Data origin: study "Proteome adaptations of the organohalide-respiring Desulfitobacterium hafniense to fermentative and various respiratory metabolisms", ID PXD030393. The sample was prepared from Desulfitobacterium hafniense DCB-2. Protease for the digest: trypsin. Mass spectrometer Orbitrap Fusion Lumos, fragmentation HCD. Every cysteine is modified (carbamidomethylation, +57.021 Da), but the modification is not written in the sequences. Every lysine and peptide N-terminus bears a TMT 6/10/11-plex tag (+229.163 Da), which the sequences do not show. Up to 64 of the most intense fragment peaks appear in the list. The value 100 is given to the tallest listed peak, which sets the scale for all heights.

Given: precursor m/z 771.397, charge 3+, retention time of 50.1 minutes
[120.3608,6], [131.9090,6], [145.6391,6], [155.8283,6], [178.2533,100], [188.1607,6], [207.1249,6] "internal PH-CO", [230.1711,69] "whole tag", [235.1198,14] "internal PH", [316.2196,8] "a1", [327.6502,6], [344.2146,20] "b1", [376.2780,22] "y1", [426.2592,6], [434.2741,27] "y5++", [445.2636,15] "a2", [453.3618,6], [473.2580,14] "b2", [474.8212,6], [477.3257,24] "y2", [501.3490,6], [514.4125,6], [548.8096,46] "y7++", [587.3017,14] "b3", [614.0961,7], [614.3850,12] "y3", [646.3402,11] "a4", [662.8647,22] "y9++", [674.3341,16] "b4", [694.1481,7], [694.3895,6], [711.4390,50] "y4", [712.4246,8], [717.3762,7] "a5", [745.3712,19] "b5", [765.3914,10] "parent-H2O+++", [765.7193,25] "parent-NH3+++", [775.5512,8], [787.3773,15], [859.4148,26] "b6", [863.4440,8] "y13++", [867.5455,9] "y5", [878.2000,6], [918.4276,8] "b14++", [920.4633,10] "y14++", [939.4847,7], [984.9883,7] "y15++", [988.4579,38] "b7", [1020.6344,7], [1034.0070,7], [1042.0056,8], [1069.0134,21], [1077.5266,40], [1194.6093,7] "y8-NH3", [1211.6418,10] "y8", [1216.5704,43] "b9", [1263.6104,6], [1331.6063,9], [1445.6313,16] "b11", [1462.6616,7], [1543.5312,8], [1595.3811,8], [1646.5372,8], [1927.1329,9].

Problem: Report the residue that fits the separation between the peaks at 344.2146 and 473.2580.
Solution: The gap equals 129.0434 and corresponds to glutamate (E), which has a residue mass of 129.0426.

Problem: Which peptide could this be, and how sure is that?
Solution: NENSANEIDNDRPHTK - high